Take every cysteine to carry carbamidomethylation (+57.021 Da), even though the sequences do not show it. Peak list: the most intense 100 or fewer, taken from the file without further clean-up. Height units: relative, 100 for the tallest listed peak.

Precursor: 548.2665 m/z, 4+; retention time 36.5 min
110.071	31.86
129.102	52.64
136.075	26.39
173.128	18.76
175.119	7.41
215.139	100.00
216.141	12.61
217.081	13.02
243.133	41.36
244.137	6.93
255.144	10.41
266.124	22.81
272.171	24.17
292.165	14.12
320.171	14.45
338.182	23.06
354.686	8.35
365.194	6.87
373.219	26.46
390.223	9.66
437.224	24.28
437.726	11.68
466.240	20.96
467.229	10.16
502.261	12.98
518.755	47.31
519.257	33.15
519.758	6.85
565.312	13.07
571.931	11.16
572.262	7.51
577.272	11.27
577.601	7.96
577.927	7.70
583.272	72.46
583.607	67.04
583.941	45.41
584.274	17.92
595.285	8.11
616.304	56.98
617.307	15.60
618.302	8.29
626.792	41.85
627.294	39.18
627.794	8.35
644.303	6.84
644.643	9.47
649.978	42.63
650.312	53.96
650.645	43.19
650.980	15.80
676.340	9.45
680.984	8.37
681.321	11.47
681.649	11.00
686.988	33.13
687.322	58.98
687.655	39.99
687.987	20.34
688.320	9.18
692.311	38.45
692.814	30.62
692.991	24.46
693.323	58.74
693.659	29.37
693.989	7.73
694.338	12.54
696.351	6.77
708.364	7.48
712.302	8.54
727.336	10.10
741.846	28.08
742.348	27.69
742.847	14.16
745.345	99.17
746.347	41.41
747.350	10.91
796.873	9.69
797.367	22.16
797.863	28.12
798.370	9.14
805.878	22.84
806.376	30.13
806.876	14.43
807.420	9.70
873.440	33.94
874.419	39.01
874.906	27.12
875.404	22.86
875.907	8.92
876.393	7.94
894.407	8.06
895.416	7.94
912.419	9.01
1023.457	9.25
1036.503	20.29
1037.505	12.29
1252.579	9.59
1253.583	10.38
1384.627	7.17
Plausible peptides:
- LESIHQVMSEYKENETPR	99%
Mods: none
Formula: C93H148N26O33S
Share of listed intensity explained: 69%
Cleavages seen: 15 of 17
From protein: Putative ankyrin repeat domain-containing protein 26-like protein (ANKRD26P1, Q6NSI1)
Protein positions: 213-230
Residues the ladder does not order: S3-H5
Annotation: 110.07 [Imm-H]; 136.08 [Imm-Y]; 175.12 [y1]; 215.14 [a2]; 216.14 [a2 13C]; 217.08 [internal-ES]; 243.13 [b2]; 244.14 [b2 13C]; 255.14 [y2-17]; 266.12 [internal-HQ]; 272.17 [y2]; 292.17 [internal-YK]; 320.17 [internal-SIH-18]; 338.18 [internal-SIH]; 354.69 [b6(2+)]; 365.19 [internal-HQV]; 373.22 [y3]; 437.22 [y7(2+)]; 437.73 [y7(2+) 13C]; 466.24 [internal-SIHQ]; 502.26 [y4]; 518.76 [y8(2+)]; 519.26 [y8(2+) 13C]; 519.76 [y8(2+) 13C2]; 583.27 [y9(2+)]; 616.30 [y5]; 617.31 [y5 13C]; 626.79 [y10(2+)]; 627.29 [y10(2+) 13C]; 627.79 [y10(2+) 13C2]; 649.98 [y16(3+)]; 650.31 [y16(3+) 13C]; 650.65 [y16(3+) 13C2]; 650.98 [y16(3+) 13C3]; 692.31 [y11(2+)]; 692.81 [y11(2+) 13C]; 692.99 [y17(3+)]; 693.32 [y17(3+) 13C]; 693.66 [y17(3+) 13C2]; 693.99 [y17(3+) 13C3]; 708.36 [b6]; 727.34 [y6-18]; 741.85 [y12(2+)]; 742.35 [y12(2+) 13C]; 742.85 [y12(2+) 13C2]; 745.35 [y6]; 746.35 [y6 13C]; 747.35 [y6 13C2]; 796.87 [y13-18(2+)]; 797.37 [y13-17(2+)]; 797.86 [y13-17(2+) 13C]; 798.37 [y13-17(2+) 13C2]; 805.88 [y13(2+)]; 806.38 [y13(2+) 13C]; 806.88 [y13(2+) 13C2]; 873.44 [y7]; 1036.50 [y8]; 1037.51 [y8 13C]; 1252.58 [y10]; 1253.58 [y10 13C]

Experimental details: Sample source (organism): Homo sapiens. Enzyme: trypsin. The peptide ions were fragmented by HCD.